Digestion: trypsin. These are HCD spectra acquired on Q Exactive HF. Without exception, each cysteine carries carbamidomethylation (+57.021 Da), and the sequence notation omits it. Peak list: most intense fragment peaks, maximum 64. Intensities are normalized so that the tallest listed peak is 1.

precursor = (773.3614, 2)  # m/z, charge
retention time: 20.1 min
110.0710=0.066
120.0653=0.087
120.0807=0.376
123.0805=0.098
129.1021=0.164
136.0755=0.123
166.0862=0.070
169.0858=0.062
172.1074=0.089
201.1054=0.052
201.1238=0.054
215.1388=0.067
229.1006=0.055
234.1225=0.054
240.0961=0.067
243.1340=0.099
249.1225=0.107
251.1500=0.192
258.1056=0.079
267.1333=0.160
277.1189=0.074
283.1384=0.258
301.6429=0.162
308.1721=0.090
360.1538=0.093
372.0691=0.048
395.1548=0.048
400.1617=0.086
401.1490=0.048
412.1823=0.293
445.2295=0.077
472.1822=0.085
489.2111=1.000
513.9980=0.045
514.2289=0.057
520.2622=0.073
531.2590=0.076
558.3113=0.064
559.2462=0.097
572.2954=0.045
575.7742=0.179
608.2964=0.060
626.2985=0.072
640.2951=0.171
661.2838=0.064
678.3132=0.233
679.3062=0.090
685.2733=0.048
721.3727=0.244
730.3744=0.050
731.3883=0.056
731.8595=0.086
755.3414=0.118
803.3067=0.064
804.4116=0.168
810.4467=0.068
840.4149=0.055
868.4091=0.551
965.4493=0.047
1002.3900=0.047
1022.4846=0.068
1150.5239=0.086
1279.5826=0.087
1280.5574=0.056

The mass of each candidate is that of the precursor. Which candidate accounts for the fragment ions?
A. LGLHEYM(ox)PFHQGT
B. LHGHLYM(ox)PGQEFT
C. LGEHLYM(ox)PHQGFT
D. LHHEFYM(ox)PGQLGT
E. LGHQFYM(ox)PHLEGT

Candidate B.

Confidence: 99%
Peaks accounted for:
* 120.07 = y1
* 267.13 = y2
* 678.31 = y6
* 251.15 = b2
* 308.17 = b3
* 445.23 = b4
* 558.31 = b5
* 721.37 = b6
* 868.41 = b7
* 965.45 = b8
* 1022.48 = b9
* 575.77 = b10^2+
* 1279.58 = b11
* 640.30 = b11^2+
* 249.12 = y2-H2O
* 661.28 = y6-NH3
* 804.41 = b7-CH4SO
* 840.41 = a7
* 283.14 = PGQ internal
* 412.18 = PGQE internal
* 559.25 = PGQEF internal
* 110.07 = imm H
* 120.08 = imm F
* 136.08 = imm Y